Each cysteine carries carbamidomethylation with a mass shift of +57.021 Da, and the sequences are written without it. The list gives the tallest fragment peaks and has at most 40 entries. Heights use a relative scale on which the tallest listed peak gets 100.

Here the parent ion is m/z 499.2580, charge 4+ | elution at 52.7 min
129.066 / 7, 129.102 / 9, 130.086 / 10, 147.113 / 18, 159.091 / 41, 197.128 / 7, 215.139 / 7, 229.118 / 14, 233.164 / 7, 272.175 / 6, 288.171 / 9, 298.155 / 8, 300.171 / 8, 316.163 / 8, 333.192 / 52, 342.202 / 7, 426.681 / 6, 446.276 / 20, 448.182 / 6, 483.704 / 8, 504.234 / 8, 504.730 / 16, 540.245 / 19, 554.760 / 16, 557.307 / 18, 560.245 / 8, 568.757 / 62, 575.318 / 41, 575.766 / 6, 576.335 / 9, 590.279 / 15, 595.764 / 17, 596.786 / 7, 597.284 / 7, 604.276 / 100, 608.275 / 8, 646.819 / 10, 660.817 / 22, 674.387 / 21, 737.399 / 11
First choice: GALNHDERNEALVEIWK [0.99]
Mods: none | Elemental formula: C87H136N26O28 | Calculated monoisotopic mass: 1993.0017 Da | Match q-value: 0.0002 | Protein match: DNA-directed RNA polymerase subunit beta' (rpoC, P9WGY7) | Position in protein: 763-779 | Species: Mycobacterium tuberculosis | Neutral mass: 1993.003 Da
Peak assignments:
y1: 147.113
y2: 333.192
y3: 446.276
y4: 575.318
y5: 674.387
b2: 129.066
b6: 608.275
b9^2: 504.234
b10^2: 568.757
b11^2: 604.276
b12^2: 660.817
y1-H2O: 129.102
y1-NH3: 130.086
y2-NH3: 316.163
y4-H2O: 557.307
b10-NH3^2: 560.245
b11-NH3^2: 595.764
int(VE): 229.118
int(IW-CO): 272.175
int(IW): 300.171
int(LVE): 342.202
imm. W: 159.091

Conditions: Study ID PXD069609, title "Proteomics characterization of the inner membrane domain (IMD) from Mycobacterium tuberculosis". Organism of origin: Mycobacterium tuberculosis TBR27. Experimental condition: material: inner membrane domain fraction; medium: Middlebrook 7H9 with OADC. Proteolysis was carried out with trypsin. The instrument in this experiment was Q Exactive.